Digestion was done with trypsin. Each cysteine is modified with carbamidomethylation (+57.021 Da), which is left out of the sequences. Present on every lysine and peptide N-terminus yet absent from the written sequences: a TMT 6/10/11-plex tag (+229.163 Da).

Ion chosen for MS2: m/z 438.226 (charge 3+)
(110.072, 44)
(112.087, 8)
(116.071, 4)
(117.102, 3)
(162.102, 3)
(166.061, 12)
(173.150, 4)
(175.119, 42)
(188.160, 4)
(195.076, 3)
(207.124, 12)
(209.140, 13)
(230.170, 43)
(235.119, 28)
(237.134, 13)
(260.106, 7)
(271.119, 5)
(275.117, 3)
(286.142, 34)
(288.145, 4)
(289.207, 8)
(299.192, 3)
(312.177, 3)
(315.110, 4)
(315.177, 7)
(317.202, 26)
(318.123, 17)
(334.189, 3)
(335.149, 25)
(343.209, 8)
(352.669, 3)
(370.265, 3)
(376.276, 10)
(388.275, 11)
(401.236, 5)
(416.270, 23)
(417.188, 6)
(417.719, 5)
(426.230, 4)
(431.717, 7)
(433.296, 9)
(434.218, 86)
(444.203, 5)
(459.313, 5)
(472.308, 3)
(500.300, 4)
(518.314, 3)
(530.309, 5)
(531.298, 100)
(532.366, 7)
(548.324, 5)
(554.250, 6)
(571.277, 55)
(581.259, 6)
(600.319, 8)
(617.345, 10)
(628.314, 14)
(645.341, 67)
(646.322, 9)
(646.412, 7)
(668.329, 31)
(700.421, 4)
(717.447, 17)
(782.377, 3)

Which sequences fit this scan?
{"SVDNPHVCR": "99%"}

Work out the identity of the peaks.
immonium H at 110.072; immonium R-NH3 at 112.087; y1 at 175.119; internal PH-CO at 207.124; internal HV-CO at 209.140; tag ion at 230.170; internal PH at 235.119; internal HV at 237.134; internal VC at 260.106; y4 2+ at 286.142; a1 at 289.207; b1 at 317.202; y2-NH3 at 318.123; internal PHV at 334.189; y2 at 335.149; a2 at 388.275; b2 at 416.270; y3-NH3 at 417.188; b6-NH3 2+ at 431.717; y3 at 434.218; b3 at 531.298; y4-NH3 at 554.250; y4 at 571.277; a4 at 617.345; b4-NH3 at 628.314; b4 at 645.341; y5 at 668.329; y6 at 782.377

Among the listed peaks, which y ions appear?
y1, y2, y3, y4, y5 and y6.

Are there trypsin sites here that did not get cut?
None present.